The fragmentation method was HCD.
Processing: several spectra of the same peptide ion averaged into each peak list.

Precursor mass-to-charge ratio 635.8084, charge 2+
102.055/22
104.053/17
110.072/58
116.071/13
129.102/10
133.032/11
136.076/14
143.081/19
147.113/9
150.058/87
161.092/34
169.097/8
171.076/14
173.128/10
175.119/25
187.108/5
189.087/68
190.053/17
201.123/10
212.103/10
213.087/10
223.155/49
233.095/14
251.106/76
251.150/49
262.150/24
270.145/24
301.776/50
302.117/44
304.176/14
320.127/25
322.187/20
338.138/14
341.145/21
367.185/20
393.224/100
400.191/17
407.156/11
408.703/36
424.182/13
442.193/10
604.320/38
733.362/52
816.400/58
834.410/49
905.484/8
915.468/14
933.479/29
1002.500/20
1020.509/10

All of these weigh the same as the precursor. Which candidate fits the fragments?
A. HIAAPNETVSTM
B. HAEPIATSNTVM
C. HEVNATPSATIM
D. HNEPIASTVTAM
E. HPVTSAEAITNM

Which one? A, HIAAPNETVSTM.

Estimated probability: 0.99
Fragment annotation: 150.058 y1+, 251.106 y2+, 338.138 y3+, 251.150 b2+, 322.187 b3+, 393.224 b4+, 604.320 b6+, 733.362 b7+, 367.185 b7++, 834.410 b8+, 933.479 b9+, 1020.509 b10+, 233.095 y2-H2O+, 320.127 y3-H2O+, 304.176 b3-H2O+, 816.400 b8-H2O+, 408.703 b8-H2O++, 915.468 b9-H2O+, 1002.500 b10-H2O+, 223.155 a2+, 905.484 a9+, 143.081 int AA, 161.092 int ST-CO, 169.097 int AP, 171.076 int ST-H2O, 173.128 int TV-CO, 187.108 int VS, 189.087 int ST, 201.123 int TV, 212.103 int PN, 341.145 int PNE, 442.193 int PNET, 102.055 immonium E, 104.053 immonium M, 110.072 immonium H